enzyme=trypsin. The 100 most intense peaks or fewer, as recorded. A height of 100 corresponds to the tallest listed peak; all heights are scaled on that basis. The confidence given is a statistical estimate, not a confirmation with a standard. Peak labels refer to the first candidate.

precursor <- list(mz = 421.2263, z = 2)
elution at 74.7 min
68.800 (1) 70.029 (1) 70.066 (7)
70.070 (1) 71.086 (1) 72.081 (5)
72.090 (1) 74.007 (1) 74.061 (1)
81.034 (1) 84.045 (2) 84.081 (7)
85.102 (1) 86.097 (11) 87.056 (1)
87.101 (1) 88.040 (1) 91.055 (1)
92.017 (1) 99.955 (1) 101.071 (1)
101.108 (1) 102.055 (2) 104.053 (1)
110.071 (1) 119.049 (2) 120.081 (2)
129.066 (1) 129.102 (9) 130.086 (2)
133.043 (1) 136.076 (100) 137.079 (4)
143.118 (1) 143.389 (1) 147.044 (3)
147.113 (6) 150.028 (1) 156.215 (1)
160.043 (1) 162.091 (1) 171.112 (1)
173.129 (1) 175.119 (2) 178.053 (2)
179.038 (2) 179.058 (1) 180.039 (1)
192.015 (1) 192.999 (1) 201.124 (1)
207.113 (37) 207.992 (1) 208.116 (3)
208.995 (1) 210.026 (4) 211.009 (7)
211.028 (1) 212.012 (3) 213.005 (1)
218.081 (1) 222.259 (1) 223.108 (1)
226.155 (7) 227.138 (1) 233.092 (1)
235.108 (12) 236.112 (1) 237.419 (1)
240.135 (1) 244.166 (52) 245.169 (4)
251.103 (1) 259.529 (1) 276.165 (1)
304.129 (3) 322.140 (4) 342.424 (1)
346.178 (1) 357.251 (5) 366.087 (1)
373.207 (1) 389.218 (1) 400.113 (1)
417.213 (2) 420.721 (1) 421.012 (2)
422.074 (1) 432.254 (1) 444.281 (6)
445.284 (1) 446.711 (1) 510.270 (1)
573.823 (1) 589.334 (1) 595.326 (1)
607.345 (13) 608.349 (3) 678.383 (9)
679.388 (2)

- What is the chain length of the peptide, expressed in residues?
  Residue count: 7.

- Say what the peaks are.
  147.113 [y1], 244.166 [y2], 357.251 [y3], 444.281 [y4], 607.345 [y5], 678.383 [y6], 235.108 [b2], 129.102 [y1-H2O], 130.086 [y1-NH3], 226.155 [y2-H2O], 227.138 [y2-NH3], 589.334 [y5-H2O], 207.113 [a2], 173.129 [int SL-CO], 201.124 [int SL], 223.108 [int YS-CO], 233.092 [int YS-H2O], 251.103 [int YS], 304.129 [int AYS-H2O], 322.140 [int AYS], 70.066 [immonium P], 84.081 [immonium K-NH3], 86.097 [immonium L/I], 101.108 [immonium K], 136.076 [immonium Y], 87.101 [immonium L/I 13C], 137.079 [immonium Y 13C], 208.116 [a2 13C], 236.112 [b2 13C], 245.169 [y2 13C], 445.284 [y4 13C], 608.349 [y5 13C], 679.388 [y6 13C]

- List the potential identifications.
  YAYSLPK
Match confidence: near certain
Close rivals: nothing close

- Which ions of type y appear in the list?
  y1, y2, y3, y4, y5 and y6.